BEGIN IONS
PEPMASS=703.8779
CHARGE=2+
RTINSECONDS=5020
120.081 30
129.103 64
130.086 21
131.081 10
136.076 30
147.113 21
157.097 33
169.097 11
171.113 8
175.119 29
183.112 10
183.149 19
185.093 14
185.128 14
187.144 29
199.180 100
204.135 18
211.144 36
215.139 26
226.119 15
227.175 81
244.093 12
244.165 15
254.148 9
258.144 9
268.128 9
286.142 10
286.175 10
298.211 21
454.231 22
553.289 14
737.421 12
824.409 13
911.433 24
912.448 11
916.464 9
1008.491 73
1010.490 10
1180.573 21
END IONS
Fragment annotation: {"y_1 +R": 175.119, "y_6": 824.409, "y_7 +S": 911.433, "y_8 +P": 1008.491, "y_10 +AT": 1180.573, "b_2 +LL": 227.175, "b_3 +A": 298.211, "a_2": 199.180, "int. PS-CO": 157.097, "int. PS": 185.093, "int. LA": 185.128, "int. TPS-H2O": 268.128, "int. TPS": 286.142, "int. LAT": 286.175, "imm. F": 120.081}
Proposed peptide: LLATPSTC[+57.0215]IQFR 99%
PTMs: carbamidomethylation on C8
Bonds covered: 6 of 11
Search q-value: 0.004
Source protein: 3',5'-cyclic adenosine monophosphate phosphodiesterase CpdA (icc, B4EW35)
Residues: 217-228

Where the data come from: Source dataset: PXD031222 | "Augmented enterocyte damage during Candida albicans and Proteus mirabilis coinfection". The study's record names Candida albicans and Proteus mirabilis HI4320. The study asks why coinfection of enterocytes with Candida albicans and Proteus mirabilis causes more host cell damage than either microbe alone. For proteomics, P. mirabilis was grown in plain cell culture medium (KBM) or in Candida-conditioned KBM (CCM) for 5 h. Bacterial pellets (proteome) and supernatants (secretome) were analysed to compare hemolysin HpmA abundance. Recorded for this sample: strain: HI4320; medium: KBM cell culture medium; treatment: none (unconditioned medium); time: 5 h. The peptides result from digestion with trypsin. Analysis was carried out on Q Exactive HF.